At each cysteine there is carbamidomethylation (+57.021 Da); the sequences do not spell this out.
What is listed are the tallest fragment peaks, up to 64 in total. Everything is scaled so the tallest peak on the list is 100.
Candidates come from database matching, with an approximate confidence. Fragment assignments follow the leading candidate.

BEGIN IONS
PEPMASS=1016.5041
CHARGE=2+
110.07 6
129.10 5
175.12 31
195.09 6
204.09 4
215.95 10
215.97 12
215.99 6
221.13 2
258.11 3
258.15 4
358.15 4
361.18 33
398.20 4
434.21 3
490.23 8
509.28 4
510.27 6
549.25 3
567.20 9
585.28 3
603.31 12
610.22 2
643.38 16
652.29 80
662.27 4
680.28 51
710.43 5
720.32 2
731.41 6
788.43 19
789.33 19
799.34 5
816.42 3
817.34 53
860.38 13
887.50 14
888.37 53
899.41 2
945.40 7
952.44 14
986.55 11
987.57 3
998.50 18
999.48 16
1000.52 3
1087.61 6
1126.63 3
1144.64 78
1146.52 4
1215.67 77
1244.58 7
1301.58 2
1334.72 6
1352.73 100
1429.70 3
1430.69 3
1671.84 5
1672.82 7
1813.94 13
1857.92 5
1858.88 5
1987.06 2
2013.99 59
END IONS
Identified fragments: 175.12 [y1], 361.18 [y3], 490.23 [y4], 603.31 [y5], 731.41 [y6], 788.43 [y7], 887.50 [y8], 986.55 [y9], 1087.61 [y10], 1144.64 [y11], 1215.67 [y12], 1352.73 [y13], 1813.94 [y18], 567.20 [b6], 680.28 [b7], 817.34 [b8], 888.37 [b9], 945.40 [b10], 1244.58 [b13], 1301.58 [b14], 1429.70 [b15], 1671.84 [b17], 1857.92 [b19], 1126.63 [y11-H2O], 1334.72 [y13-H2O], 662.27 [b7-H2O], 799.34 [b8-H2O], 652.29 [a7], 860.38 [a9], 258.15 [int. GTV], 110.07 [imm(H)]
Ranked matches:
1) MSGGD[Dehydrated]HIHAGTVVGKLEGER, probability 0.75
2) MS[Dehydrated]GGDHIHAGTVVGKLEGER, probability 0.10
3) none of these, probability 0.15

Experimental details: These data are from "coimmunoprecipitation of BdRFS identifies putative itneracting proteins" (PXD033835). The origin of the sample is Brachypodium distachyon. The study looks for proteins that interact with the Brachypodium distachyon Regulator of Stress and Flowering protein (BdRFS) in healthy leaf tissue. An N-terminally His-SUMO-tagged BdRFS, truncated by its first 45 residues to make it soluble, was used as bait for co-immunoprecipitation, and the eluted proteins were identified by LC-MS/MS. Conditions of this sample: material: leaf; health: healthy; extract: co-immunoprecipitation eluate, in-gel trypsin digest. The proteins had been digested by trypsin. Acquisition instrument: Q Exactive HF. Charge deconvolution was applied to those fragments whose charge was readable.